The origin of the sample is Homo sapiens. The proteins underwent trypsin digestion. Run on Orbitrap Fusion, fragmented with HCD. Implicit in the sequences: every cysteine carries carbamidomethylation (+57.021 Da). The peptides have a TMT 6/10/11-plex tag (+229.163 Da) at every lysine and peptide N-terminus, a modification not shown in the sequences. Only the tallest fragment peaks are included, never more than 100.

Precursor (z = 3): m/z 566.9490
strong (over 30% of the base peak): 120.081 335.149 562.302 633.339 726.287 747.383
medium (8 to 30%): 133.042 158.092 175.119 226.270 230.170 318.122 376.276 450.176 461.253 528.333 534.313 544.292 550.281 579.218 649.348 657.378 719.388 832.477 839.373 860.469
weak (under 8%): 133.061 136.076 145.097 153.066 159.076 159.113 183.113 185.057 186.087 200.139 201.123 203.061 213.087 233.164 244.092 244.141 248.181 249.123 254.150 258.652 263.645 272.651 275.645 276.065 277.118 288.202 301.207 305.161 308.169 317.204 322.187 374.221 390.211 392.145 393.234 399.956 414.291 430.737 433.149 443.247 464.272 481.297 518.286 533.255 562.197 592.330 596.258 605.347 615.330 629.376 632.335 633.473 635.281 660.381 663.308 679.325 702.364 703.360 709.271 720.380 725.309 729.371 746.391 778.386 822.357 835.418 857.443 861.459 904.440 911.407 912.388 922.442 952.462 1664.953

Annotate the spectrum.
y1+ 175.12
y2+ 335.15
y3+ 450.18
y4+ 579.22
y5+ 726.29
y6+ 839.37
y7+ 952.46
y11++ 663.31
b2+ 374.22
b3+ 461.25
b4+ 562.30
b5+ 633.34
b6+ 747.38
b7+ 860.47
y1-NH3+ 158.09
y2-NH3+ 318.12
y3-NH3+ 433.15
y4-NH3+ 562.20
b3-H2O+ 443.25
b4-H2O+ 544.29
b5-H2O+ 615.33
b6-H2O+ 729.37
a5+ 605.35
a6+ 719.39
a7+ 832.48
int. AN 186.09
int. FE-CO 249.12
int. DC 276.07
int. FE 277.12
int. FED 392.15
immonium F 120.08
immonium C(cam) 133.04
tag ion 230.17

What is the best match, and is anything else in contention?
{"GSSTANLIFEDCR": "firm, 99%"}

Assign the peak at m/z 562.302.
The peak at m/z 562.302 is assigned to b4+, which represents the first 4 residues (GSST), charge 1+.